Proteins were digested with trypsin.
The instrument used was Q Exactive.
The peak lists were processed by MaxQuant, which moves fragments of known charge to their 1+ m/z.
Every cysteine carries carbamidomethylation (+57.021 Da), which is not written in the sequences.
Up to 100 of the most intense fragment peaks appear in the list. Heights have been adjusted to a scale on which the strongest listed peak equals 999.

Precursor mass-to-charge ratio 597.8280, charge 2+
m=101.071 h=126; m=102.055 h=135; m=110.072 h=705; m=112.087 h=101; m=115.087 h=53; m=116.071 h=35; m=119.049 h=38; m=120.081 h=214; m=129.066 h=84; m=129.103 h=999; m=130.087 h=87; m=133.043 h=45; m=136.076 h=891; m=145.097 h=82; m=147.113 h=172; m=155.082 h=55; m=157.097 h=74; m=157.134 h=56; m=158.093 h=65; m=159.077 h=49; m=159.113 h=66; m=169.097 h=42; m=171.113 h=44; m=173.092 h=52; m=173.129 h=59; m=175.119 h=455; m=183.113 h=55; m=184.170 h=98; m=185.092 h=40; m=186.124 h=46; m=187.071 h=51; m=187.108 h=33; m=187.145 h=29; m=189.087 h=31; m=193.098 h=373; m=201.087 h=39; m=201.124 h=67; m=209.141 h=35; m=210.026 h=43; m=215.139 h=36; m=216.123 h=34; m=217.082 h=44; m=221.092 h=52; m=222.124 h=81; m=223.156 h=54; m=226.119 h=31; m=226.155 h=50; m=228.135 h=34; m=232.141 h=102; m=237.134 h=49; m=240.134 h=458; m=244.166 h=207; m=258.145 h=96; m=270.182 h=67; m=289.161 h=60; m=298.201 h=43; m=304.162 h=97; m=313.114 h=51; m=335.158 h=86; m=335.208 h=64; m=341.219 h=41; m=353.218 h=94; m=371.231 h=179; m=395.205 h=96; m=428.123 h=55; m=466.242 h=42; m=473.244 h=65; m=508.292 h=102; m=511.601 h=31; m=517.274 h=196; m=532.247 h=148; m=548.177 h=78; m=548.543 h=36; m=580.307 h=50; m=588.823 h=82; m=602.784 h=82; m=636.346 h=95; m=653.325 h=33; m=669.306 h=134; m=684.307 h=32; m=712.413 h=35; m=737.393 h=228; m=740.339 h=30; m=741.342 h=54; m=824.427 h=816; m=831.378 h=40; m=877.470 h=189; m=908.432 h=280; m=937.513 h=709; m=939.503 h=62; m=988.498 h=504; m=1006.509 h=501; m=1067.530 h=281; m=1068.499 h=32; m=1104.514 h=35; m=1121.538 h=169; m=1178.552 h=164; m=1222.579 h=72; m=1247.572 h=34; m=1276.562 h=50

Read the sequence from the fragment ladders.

Precursor (2+) at m/z 597.8280: neutral mass 1193.641 Da.

y ions, from the C-terminus, starting at water plus a proton (19.018):
y1 175.119: +156.101 = R
y2 232.141: +57.022 = G
y3 395.205: +163.064 = Y
y4 508.292: +113.087 = L/I
y5 636.346: +128.054 = Q
y6 737.393: +101.047 = T
y7 824.427: +87.034 = S
y8 937.513: +113.086 = L/I
Gap between the last y ion and the whole peptide (MH+): 257.14 = perhaps A + W, or E + K, or R + T (order unknown)

The b ladder begins at 1.007 (a proton) and is read from the N-terminus:
b2 258.145: +257.138 = perhaps E + K, or R + T (order unknown)
b3 371.231: +113.086 = L/I

The steps fix {257.138}LSTQLYGR, where a mass stands for residues that they leave open. L is written for L/I.

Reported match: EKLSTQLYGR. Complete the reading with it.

The gap of 257.138 is EK, calculated 257.138.
Total: 1193.640 Da calculated, 1193.641 Da from the precursor.

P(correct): 99%
Peak identities: 175.119 (y1 +R); 232.141 (y2 +G); 395.205 (y3 +Y); 508.292 (y4 +L); 636.346 (y5 +Q); 737.393 (y6 +T); 824.427 (y7 +S); 937.513 (y8 +L); 258.145 (b2 +EK); 371.231 (b3 +L); 158.093 (y1-NH3); 240.134 (b2-H2O); 353.218 (b3-H2O); 102.055 (a1); 588.823 (precursor-H2O(2+)); 101.071 (imm(Q)); 112.087 (imm(R-NH3)); 136.076 (imm(Y))